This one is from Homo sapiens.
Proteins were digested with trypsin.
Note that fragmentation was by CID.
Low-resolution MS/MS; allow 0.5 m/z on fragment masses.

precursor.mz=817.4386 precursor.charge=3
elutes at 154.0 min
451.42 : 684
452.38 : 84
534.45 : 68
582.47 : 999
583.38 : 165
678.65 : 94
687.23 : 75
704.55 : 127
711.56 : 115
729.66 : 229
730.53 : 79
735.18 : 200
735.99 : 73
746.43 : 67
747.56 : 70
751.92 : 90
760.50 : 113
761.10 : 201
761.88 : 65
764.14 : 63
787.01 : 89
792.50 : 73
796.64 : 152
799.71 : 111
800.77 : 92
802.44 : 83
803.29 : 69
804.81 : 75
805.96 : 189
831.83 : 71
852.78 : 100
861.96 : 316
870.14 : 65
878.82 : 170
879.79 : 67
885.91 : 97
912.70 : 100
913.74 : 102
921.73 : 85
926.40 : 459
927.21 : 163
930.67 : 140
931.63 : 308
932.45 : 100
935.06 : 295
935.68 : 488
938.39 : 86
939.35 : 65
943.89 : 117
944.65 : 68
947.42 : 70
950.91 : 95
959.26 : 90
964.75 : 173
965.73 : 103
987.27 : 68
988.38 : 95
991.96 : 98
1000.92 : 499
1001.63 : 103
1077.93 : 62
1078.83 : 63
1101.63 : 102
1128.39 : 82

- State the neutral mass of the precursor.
  2449.294 Da, calculated as (m/z − 1.00728) × 3.

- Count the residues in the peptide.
  It contains 19 residues.

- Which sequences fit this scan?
  LHLGIPEAVFVEDVDSFMK[+304.2071]
Certainty: high, 99%

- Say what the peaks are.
  y2 582.47, y1 451.42, b18 2+ 1000.92, y5 931.63, b17 2+ 935.06, y3 729.66, y2 M+1 583.38, b9 930.67, b7 or b14 2+ 760.50, y5 M+1 932.45, b16-H2O 2+ 852.78, y14 2+ 959.26, y1 M+1 452.38, y3 M+1 730.53, b5 534.45

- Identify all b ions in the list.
  b5, b9, b17 and b18.